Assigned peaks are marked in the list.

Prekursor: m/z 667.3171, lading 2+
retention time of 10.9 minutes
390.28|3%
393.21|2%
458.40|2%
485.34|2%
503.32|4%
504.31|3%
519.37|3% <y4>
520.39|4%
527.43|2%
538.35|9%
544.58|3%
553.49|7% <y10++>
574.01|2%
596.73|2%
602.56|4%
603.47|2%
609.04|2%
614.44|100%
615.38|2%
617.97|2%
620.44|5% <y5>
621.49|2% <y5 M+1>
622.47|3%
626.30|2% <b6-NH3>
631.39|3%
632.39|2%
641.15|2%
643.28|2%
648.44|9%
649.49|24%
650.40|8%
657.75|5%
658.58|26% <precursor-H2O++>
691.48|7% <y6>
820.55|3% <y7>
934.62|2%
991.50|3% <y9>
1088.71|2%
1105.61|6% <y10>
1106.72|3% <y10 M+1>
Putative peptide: VENGNEATE(cam)SVK [0.55] / VENGNEATESVK(cam) [0.10]
The fragments leave the site open.

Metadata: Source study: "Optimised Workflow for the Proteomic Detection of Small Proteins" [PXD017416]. The sample material stems from Bacillus subtilis subsp. subtilis str. 168. Proteolysis was carried out with trypsin. Spectra were acquired by CID fragmentation. MS2 resolution: low (0.5 m/z tolerance).